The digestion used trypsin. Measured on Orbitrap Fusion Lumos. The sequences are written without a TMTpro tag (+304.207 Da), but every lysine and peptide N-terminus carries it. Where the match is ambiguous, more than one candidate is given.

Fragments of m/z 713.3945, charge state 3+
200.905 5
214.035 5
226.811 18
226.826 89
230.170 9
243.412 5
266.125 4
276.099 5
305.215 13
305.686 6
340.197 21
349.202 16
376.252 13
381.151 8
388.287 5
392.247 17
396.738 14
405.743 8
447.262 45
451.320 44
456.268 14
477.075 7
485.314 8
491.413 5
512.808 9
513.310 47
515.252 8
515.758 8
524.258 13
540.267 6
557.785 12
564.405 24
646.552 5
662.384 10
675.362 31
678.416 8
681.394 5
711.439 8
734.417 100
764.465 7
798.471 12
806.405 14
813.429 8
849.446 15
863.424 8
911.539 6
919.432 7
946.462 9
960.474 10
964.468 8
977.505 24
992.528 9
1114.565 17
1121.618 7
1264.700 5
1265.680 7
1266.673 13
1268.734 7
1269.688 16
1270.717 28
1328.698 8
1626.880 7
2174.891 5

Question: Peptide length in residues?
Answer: 16 residues long.

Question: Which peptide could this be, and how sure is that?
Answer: AHPSLTLHQDPVYVTR
Conf.: 0.99

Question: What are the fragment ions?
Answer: 266.125 int(HQ), 305.215 tag ion, 305.686 b3²⁺, 340.197 b4-H2O²⁺, 349.202 b4²⁺, 376.252 b1, 381.151 int(HQD), 396.738 b5-H2O²⁺, 405.743 b5²⁺, 447.262 b6-H2O²⁺, 456.268 b6²⁺, 485.314 a2, 512.808 b7²⁺, 513.310 b2, 557.785 y9²⁺, 734.417 y6, 813.429 y14²⁺, 849.446 y7, 960.474 y8-NH3, 977.505 y8, 1114.565 y9, 1328.698 y11